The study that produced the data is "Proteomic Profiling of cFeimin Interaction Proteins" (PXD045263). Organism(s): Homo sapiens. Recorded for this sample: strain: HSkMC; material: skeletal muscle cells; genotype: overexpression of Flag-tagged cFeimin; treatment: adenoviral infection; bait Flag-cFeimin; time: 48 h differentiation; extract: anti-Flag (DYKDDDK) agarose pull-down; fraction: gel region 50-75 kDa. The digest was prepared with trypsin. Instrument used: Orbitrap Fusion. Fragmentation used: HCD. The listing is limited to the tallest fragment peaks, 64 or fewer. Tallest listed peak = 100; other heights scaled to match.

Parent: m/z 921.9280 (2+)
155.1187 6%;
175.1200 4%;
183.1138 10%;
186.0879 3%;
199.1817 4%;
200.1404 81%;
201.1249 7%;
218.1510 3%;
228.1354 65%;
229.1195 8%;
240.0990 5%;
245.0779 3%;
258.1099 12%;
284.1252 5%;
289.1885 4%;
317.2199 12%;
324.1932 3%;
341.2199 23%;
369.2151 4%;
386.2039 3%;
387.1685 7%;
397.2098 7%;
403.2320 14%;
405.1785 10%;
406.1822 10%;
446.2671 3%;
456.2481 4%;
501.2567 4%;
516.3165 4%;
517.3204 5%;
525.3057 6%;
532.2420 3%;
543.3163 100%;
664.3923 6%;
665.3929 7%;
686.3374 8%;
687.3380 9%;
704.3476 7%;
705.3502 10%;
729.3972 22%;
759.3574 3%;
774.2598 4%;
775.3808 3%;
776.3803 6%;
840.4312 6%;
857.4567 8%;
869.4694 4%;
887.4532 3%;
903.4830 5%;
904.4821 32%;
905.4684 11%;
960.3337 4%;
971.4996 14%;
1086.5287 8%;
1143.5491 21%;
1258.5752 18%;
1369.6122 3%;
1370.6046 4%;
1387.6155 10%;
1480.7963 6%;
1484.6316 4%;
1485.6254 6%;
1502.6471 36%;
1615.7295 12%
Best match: NLIDEDGN[Deamidated]NQWPEGLK, probable, 95%
Modified residues: deamidation on N8; Molecular formula: C79H119N21O30; Calculated monoisotopic mass: 1841.8432 Da; Explained intensity: 67%; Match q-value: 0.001; Source protein: Importin-5 (IPO5, O00410); Location: 119-134; Precursor neutral mass: 1841.841 Da; Residues the ladder does not order: N1-L2, G14-K16
Peaks accounted for: 317.2199 y3; 446.2671 y4; 543.3163 y5; 729.3972 y6; 857.4567 y7; 971.4996 y8; 1086.5287 y9; 1143.5491 y10; 1258.5752 y11; 1387.6155 y12; 1502.6471 y13; 1615.7295 y14; 228.1354 b2; 341.2199 b3; 456.2481 b4; 525.3057 y5-H2O; 840.4312 y7-NH3; 1369.6122 y12-H2O; 1370.6046 y12-NH3; 1484.6316 y13-H2O; 1485.6254 y13-NH3; 324.1932 b3-NH3; 200.1404 a2; 201.1249 internal ID-CO; 229.1195 internal ID; 245.0779 internal DE; 284.1252 internal PEG; 397.2098 internal PEGL